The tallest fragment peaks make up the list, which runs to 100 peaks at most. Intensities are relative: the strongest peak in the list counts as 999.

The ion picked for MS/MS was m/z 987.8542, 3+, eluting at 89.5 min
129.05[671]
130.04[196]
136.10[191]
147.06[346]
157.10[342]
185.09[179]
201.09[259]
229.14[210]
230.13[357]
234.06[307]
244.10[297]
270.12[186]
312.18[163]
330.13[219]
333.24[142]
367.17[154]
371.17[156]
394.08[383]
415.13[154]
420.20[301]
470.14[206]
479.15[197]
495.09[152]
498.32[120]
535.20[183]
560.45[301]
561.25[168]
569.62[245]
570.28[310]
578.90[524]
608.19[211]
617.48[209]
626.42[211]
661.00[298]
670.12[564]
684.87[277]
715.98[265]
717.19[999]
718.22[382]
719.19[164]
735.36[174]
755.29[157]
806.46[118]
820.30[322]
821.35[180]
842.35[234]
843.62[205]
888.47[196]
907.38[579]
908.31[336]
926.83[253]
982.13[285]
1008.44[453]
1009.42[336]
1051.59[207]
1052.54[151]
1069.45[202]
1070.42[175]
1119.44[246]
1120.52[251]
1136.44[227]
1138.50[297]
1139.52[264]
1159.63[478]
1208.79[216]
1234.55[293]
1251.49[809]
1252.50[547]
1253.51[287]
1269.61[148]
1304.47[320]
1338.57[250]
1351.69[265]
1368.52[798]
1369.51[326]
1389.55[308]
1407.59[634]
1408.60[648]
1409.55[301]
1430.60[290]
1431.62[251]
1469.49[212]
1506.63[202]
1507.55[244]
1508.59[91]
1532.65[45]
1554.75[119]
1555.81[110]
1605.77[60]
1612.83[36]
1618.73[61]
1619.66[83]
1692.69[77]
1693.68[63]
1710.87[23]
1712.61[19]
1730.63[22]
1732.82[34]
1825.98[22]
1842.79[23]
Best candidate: DLTKPSLSLNSISVVGVDQTSCPSLSVSK - 0.99
Elemental formula: C126H217N33O46S
Precursor mass error: +1.1 ppm
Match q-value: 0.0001
Residues the ladder does not order: D1-L2, P5-L7, L9-N10, P23-L25
Peak assignments:
129.05	y1-H2O
147.06	y1
201.09	a2
229.14	b2
230.13	b4²⁺
234.06	y2
330.13	b3
333.24	y3
420.20	y4
535.20	b10²⁺
578.90	b11²⁺
626.42	y12²⁺ or b12-H2O²⁺
717.19	y7
718.22	y7 isotope
755.29	b7
806.46	b16²⁺
820.30	y8
821.35	y8 isotope
842.35	b8
907.38	y9
908.31	y9 isotope
982.13	p-H2O³⁺
1008.44	y10
1009.42	y10 isotope
1051.59	y21-H2O²⁺ or b10-H2O
1069.45	b10
1119.44	y11-NH3
1136.44	y11
1138.50	b11-H2O
1234.55	y12-NH3
1251.49	y12
1252.50	y12 isotope
1269.61	b12
1338.57	b13-H2O
1407.59	y14
1408.60	b28²⁺
1506.63	y15
1554.75	b15
1555.81	b15 isotope
1605.77	y16
1692.69	y17
1693.68	y17 isotope
1710.87	b17
1825.98	b18

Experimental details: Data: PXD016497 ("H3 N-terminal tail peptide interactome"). The sample comes from Xenopus laevis. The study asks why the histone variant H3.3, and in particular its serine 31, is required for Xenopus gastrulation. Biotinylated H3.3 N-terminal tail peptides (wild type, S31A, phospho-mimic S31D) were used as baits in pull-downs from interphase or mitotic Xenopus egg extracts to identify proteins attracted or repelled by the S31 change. The sample: material: egg extract; extract: biotinylated H3.3 N-terminal tail peptide pull-down, streptavidin beads. Digestion of the proteins employed trypsin. Tandem mass spectra were obtained on Orbitrap Fusion by means of HCD fragmentation. Expect fragment mass errors of up to 0.5 m/z.